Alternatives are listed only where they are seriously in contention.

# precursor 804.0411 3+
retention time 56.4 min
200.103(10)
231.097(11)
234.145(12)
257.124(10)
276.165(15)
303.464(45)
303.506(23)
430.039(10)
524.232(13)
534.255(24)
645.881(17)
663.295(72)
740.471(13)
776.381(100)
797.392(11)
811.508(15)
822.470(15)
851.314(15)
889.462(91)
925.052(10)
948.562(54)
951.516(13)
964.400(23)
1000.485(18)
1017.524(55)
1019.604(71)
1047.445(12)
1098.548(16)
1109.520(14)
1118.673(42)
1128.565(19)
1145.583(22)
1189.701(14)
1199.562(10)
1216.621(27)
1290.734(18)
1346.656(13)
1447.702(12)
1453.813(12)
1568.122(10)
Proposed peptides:
* SASNM[Oxidation]ESQLTEAQQLLEEETR [99%]
Modified residues: oxidation on M5
Error: +2.0 ppm
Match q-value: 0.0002
Order not fixed by the main ion series: S1-Q8, T10-E11, T20-R21
Ions assigned:
276.165	y2
534.255	y4
663.295	y5
776.381	y6
889.462	y7
1017.524	y8
1145.583	y9
1216.621	y10
851.314	b8
964.400	b9
1000.485	y8-NH3
1128.565	y9-NH3
1047.445	b10-H2O
200.103	AQ internal
231.097	TE internal
257.124	QQ internal
Apparently also in the isolation window: GPYTAVAHALEIIPR [z=2] - y6 740.471, b8 797.392, y7 811.508, y8 948.562, y9 1019.604, y10 1118.673, y11 1189.701, y13 1453.813

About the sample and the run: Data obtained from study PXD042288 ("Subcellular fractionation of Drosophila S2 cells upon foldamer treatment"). Sample: Drosophila melanogaster. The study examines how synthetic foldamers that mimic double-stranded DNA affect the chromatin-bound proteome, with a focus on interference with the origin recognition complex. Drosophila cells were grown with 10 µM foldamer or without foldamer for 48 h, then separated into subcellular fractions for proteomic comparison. Sample conditions: material: cultured cells; medium: Schneider's Drosophila medium; time: 48 h. Proteolysis: trypsin. The peptide ions were fragmented by HCD; the mass spectrometer was Q Exactive HF.